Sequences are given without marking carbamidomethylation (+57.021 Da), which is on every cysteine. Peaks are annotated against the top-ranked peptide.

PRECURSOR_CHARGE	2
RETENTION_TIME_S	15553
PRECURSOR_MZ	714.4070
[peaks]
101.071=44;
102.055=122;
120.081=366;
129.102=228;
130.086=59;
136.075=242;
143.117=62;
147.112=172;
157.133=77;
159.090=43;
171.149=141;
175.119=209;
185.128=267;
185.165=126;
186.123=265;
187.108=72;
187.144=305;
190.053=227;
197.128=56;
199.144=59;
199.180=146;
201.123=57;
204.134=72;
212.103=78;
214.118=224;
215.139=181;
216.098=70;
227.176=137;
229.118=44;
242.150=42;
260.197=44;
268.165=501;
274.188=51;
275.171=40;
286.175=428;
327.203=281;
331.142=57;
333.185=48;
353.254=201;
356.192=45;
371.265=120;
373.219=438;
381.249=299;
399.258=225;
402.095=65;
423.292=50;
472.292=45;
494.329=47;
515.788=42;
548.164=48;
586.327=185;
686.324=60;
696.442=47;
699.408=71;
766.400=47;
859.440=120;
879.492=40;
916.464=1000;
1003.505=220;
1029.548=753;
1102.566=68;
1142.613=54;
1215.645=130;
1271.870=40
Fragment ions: 157.133 is a2; 175.119 is y1; 185.128 is b2; 186.123 is int NV-CO; 187.144 is int TI-CO; 197.128 is int VP; 199.180 is int IL-CO; 214.118 is int NV; 215.139 is int TI; 227.176 is int IL; 268.165 is b3-H2O; 286.175 is b3; 327.203 is int INV; 331.142 is int LGC; 356.192 is y3-NH3; 371.265 is a4; 373.219 is y3; 381.249 is b4-H2O; 399.258 is b4; 472.292 is y4; 494.329 is b5-H2O; 586.327 is y5; 699.408 is y6; 859.440 is y7; 916.464 is y8; 1029.548 is y9; 1142.613 is y10
Assignment: LATILGCINVPTR [almost certain, 99%]
Formula: C62H110N18O18S | Calculated monoisotopic mass: 1426.7966 Da | Share of listed intensity explained: 65% | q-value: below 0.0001 | Protein: eIF3a PCI domain-containing protein (TRIADDRAFT_50583, B3S2S1) | Position in protein: 355-367 | Stretches of unproven order: L1-A2, P11-T12

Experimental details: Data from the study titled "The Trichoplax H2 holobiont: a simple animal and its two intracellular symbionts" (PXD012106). This one is from Trichoplax sp. H2. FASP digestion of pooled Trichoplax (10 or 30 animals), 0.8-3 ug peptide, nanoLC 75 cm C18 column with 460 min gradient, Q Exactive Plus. Experimental condition: material: whole animals. The digestion used trypsin. Fragmentation = HCD.